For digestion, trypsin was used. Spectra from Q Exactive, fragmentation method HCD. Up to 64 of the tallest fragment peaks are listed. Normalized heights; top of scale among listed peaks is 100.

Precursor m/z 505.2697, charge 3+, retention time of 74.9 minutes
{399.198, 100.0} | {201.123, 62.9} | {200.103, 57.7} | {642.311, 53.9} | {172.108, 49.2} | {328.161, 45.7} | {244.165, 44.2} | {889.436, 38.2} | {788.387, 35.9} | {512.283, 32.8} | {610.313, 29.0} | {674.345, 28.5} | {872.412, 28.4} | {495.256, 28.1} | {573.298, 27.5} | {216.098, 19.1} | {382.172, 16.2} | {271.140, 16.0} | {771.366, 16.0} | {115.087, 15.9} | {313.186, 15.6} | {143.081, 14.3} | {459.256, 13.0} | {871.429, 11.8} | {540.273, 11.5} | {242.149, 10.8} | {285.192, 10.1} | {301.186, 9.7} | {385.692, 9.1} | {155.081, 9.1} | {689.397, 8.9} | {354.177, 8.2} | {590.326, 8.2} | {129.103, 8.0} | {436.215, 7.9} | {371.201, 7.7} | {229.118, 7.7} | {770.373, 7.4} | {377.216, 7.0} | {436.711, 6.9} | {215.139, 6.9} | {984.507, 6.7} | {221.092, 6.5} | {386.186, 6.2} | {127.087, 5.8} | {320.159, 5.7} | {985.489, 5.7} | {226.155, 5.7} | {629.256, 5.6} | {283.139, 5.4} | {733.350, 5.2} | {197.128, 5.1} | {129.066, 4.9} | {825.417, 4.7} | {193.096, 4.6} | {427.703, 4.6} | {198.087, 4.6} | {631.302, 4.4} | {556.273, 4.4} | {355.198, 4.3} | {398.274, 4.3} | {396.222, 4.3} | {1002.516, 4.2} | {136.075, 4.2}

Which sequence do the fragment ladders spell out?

The uncharged mass of the precursor at m/z 505.2697 (3+) is 1512.787 Da.

The y series is read from the C-terminus and starts from water plus a proton (19.018):
y2 244.165: +225.147 = a gap consistent with K + P
y4 459.256: +215.091 = a gap consistent with N + T, or Q + S
y5 573.298: +114.042 = N
y6 674.345: +101.047 = T
y7 788.387: +114.042 = N
y8 889.436: +101.049 = T
y9 1002.516: +113.080 = L/I
Remaining mass between the last y ion and MH+: 511.28 = unidentified residues

The b series goes from the N-terminus, and its starting value is a proton (1.007):
b1 129.066: +128.059 = A with the terminal +57.02
b2 200.103: +71.037 = A
b3 271.140: +71.037 = A
b4 328.161: +57.021 = G
b5 399.198: +71.037 = A
b6 512.283: +113.085 = L/I

Putting the steps together: (+57.02)-AAAGALLTNTN[215.091 Da][225.147 Da]. This is not a full sequence. Read L as L or I.

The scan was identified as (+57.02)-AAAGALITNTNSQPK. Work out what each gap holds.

215.091 Da is SQ, whose residues add up to 215.091.
225.147 Da is PK, whose residues add up to 225.148.
Its calculated mass is 1512.790 Da, and the precursor gives 1512.787.

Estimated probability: 85%
Peak annotations: y2 244.165 | y4 459.256 | y5 573.298 | y6 674.345 | y7 788.387 | y8 889.436 | y9 1002.516 | b1 129.066 | b2 200.103 | b3 271.140 | b4 328.161 | b5 399.198 | b6 512.283 | y1-H2O 129.103 | y2-H2O 226.155 | y3-NH3 355.198 | y5-NH3 556.273 | y7-H2O 770.373 | y7-NH3 771.366 | y7-H2O^2+ 385.692 | y7-NH3^2+ 386.186 | y8-H2O 871.429 | y8-NH3 872.412 | y8-H2O^2+ 436.215 | y8-NH3^2+ 436.711 | y9-H2O 984.507 | y9-NH3 985.489 | a2 172.108 | a5 371.201 | AA-CO internal 115.087 | AA internal 143.081 | IT-H2O internal 197.128 | TN-H2O internal 198.087 | IT internal 215.139 | TN internal 216.098 | GAL internal 242.149 | AGAL internal 313.186